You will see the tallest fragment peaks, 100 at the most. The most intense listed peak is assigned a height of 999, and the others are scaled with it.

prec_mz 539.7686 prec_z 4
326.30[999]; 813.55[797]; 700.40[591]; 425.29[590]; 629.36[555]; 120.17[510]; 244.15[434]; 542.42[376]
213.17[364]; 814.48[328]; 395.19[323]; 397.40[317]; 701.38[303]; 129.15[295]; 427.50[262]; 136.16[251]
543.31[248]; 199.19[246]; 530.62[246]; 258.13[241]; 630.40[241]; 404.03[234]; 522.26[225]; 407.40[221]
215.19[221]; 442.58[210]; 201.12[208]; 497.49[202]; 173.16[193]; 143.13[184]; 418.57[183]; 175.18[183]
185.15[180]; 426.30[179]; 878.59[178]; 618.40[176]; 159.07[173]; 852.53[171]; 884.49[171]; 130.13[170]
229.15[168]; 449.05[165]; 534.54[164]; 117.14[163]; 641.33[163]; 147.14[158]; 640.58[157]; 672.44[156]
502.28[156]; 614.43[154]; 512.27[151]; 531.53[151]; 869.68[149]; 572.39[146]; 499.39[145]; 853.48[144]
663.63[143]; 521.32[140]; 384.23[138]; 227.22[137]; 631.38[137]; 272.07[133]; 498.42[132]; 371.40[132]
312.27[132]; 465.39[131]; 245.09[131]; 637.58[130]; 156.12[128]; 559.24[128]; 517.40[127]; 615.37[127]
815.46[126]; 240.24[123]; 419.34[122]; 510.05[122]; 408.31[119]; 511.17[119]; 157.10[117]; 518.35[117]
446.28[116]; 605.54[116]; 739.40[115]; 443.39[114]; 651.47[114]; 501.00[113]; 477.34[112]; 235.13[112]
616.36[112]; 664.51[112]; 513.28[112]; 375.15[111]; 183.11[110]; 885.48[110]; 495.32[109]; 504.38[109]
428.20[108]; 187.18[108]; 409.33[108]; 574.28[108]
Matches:
#1 (+57.02)-SGTVEPHELHQALASFGYR (prob. 0.45)
#2 SGTVEPH(+57.02)ELHQALASFGYR (prob. 0.05)
Neutral mass: 2155.045 Da
Annotated peaks (first sequence):
y(1) 175.18
y(3) 395.19
y(4) 542.42
y(5) 629.36
y(6) 700.40
y(8) 884.49
b(11) 3+ 425.29
b(12) 2+ 672.44
a(1) 117.14
y(7) or y(14) 2+ 813.55
immonium F 120.17
immonium Y 136.16
y(5) iso1 630.40
y(6) iso1 701.38
y(8) iso1 885.48

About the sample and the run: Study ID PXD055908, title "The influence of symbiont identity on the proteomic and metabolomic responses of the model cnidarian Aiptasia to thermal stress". organism=Exaiptasia diaphana. Recorded for this sample: material: host tissue fraction (symbionts removed). The enzyme used for digestion was trypsin. Mass spectrometer: Orbitrap Fusion Lumos. Fragmentation method: HCD. Fragment masses are of low resolution, good to about 0.5 m/z.